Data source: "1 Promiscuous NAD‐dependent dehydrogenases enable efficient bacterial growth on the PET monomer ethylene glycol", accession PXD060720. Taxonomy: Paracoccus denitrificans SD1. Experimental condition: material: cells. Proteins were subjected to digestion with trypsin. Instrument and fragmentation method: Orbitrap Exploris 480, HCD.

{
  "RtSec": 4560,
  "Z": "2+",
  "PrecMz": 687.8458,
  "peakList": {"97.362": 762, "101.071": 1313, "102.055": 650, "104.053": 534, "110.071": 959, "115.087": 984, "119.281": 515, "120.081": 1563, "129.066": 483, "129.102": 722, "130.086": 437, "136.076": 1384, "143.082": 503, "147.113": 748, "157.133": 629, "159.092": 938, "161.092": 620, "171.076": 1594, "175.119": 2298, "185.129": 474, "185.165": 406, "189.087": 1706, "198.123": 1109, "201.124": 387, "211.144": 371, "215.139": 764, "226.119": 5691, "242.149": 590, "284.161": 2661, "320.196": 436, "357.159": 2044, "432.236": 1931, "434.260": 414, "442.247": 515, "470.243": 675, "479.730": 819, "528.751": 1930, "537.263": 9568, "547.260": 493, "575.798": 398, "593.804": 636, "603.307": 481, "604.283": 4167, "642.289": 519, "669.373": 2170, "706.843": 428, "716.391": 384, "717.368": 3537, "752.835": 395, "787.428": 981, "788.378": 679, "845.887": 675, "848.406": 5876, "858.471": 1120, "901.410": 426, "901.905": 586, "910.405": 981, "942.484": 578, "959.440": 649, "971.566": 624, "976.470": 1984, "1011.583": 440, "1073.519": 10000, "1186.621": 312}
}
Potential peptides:
1) STLPQMIGDAWR, 99%
Formula: C60H95N17O18S | Calculated mass: 1373.6762 Da | Explained intensity: 72% | Bonds covered: 9 of 11 | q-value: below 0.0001 | Source protein: UDP-glucose 4-epimerase (Pden_2296, A1B4E3) | Protein positions: 312-323 | Observed mass: 1373.677 Da | Residues the ladder does not order: S1-T2, A10-W11
Ion assignments: y1 (175.12); y3 (432.24); y4 (547.26); y5 (604.28); y6 (717.37); y7 (848.41); y8 (976.47); y9 (1073.52); y9^2 (537.26); y10^2 (593.80); b2 (189.09); y8-17 (959.44); y8-18^2 (479.73); y9-17^2 (528.75); b2-18 (171.08); b3-18 (284.16); a2 (161.09); int PQ-28 (198.12); int LP (211.14); int TL (215.14); int PQ (226.12); int PQM (357.16); int LPQM (470.24); int PQMIGD (642.29); imm Q (101.07); imm M (104.05); imm W (159.09)